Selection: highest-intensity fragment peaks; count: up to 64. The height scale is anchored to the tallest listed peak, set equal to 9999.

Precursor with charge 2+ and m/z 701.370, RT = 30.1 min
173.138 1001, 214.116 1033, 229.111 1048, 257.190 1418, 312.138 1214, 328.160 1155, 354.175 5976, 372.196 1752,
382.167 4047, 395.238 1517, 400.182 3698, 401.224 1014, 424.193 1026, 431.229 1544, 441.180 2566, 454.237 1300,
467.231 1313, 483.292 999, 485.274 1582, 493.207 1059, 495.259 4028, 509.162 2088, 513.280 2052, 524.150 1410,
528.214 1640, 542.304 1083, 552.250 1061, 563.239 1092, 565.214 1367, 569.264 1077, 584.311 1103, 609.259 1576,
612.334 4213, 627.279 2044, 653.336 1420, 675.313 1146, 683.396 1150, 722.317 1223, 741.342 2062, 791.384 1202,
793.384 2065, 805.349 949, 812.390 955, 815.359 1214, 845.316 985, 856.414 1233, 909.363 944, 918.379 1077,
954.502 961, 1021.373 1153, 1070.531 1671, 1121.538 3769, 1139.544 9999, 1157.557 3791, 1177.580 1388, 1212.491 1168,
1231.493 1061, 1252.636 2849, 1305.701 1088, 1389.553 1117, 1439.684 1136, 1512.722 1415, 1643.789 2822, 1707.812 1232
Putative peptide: EGGGVIVNNTESIL
Certainty: probable, 90%
Mods: none
Intensity explained: 35%
Protein match: WW domain-binding protein 2 (WBP2, Q969T9)
Protein's organism: Homo sapiens
Annotated peaks: 328.16 is int. VNN | 372.20 is a5 | 382.17 is b5-H2O | 400.18 is b5 | 485.27 is a6 | 495.26 is b6-H2O | 513.28 is b6 | 612.33 is b7 | 1070.53 is b11 | 1139.54 is b12-H2O | 1157.56 is b12 | 1252.64 is b13-H2O

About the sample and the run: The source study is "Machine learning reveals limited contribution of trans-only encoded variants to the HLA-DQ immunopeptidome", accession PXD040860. The sample is from Homo sapiens. The experiment did not involve protease digestion of the sample. The spectra were recorded on TripleTOF 5600.